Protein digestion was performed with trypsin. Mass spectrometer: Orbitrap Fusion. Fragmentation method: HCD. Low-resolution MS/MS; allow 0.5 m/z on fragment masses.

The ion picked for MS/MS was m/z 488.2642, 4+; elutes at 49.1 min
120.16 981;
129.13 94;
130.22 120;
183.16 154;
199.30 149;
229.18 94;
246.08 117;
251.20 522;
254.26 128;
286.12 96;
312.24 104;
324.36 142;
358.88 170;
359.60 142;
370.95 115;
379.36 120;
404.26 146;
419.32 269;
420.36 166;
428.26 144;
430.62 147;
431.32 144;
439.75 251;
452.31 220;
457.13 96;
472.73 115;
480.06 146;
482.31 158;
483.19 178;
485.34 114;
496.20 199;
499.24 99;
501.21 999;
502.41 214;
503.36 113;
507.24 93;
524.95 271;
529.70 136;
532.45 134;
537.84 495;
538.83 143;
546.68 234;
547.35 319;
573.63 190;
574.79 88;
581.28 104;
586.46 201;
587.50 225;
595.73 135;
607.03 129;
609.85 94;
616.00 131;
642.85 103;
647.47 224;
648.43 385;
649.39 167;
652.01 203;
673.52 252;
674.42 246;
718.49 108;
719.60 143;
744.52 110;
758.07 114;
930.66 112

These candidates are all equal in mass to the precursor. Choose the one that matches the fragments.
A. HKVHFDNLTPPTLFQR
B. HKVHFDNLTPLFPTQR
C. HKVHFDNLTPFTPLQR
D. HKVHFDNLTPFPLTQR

Which one? B, HKVHFDNLTPLFPTQR. Matching b and y ions: 11 for A, 13 for B, 11 for C and 11 for D.

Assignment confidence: 0.99
Peak identities: 404.26 = y3; 501.21 = y4; 251.20 = y4 2+; 648.43 = y5; 183.16 = b3 2+; 439.75 = b7 2+; 485.34 = b4-NH3; 537.84 = b9-H2O 2+; 120.16 = F immonium